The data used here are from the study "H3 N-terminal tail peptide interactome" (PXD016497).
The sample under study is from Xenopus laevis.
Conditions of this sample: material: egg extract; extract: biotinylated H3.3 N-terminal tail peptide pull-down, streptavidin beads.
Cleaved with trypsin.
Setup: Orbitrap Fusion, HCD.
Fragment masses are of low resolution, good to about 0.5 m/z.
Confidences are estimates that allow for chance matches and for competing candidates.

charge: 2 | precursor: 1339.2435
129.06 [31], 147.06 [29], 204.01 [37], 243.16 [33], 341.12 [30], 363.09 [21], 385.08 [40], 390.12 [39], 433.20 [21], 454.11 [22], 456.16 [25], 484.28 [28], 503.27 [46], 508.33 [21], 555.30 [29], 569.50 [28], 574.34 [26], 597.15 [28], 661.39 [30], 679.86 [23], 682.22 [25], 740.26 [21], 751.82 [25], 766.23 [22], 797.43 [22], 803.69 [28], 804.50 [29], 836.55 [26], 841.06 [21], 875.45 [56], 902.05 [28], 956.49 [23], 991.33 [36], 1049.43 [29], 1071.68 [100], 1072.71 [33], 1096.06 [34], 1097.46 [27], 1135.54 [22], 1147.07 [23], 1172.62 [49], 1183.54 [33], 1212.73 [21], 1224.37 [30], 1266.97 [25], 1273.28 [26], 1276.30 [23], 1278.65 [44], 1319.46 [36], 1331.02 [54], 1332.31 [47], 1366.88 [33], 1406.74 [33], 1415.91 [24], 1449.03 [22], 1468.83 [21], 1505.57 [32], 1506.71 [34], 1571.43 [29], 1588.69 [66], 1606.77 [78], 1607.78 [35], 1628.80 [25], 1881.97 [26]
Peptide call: LSALVIAEHDTQQVTPVTLSAITAAK [secure]
Chemical formula: C118H201N31O39; Calculated monoisotopic mass: 2676.4698 Da; Explained intensity: 55%; Cleavages seen: 15 of 25; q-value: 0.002; Observed mass: 2676.472 Da; Peptide ends: one end was not made by the enzyme
Fragment assignments: 129.06 -> y1-H2O; 147.06 -> y1; 385.08 -> b4; 390.12 -> y4; 456.16 -> a5; 484.28 -> b5; 503.27 -> y5; 569.50 -> a6; 574.34 -> y6; 597.15 -> b6; 661.39 -> y7; 797.43 -> b8; 875.45 -> y9; 902.05 -> b17 2+; 956.49 -> y10-H2O; 1049.43 -> b10; 1071.68 -> y11; 1072.71 -> y11 M+1; 1097.46 -> y21 2+; 1147.07 -> y22 2+; 1172.62 -> y12; 1278.65 -> b12; 1331.02 -> parent-NH3 2+; 1406.74 -> b13; 1505.57 -> b14; 1506.71 -> b14 M+1; 1588.69 -> b15-H2O; 1606.77 -> b15; 1607.78 -> b15 M+1; 1628.80 -> y16